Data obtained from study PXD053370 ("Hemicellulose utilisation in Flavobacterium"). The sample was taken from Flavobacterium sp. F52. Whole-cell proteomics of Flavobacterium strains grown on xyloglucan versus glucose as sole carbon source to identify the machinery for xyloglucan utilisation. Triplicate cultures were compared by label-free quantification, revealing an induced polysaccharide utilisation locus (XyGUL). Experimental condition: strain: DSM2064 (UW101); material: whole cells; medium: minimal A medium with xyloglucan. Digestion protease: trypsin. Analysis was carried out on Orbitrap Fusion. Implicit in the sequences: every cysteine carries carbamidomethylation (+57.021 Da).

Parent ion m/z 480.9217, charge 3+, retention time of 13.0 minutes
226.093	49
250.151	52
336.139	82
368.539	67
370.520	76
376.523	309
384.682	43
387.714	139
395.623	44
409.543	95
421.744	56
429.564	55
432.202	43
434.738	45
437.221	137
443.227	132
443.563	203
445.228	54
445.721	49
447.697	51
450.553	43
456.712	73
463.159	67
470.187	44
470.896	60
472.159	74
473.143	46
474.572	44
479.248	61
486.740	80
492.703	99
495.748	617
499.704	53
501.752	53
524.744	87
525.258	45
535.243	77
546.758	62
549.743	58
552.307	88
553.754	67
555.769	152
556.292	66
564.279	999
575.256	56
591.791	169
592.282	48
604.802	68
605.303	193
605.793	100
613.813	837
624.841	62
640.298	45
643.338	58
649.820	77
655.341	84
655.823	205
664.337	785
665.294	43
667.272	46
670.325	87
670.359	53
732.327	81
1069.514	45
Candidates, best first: {"ITVHTDNESIRR": "secure"}
Modifications: none | Elemental formula: C59H101N21O21 | Theoretical neutral mass: 1439.7481 Da | Error: -3.3 ppm | Explained intensity: 63% | Neutral mass: 1439.743 Da | Order not fixed by the main ion series: N7-I10
Marked peaks:
564.279 → y9^2
613.813 → y10^2
664.337 → y11^2
495.748 → y8^2
376.523 → y9^3
655.823 → y11-17^2
443.563 → y11^3 iso1
605.303 → y10-17^2
555.769 → b10^2
387.714 → y6^2
443.227 → y11^3
409.543 → y10^3
552.307 → b5
655.341 → y11-18^2
486.740 → y8-18^2
604.802 → y10-18^2
445.228 → y7^2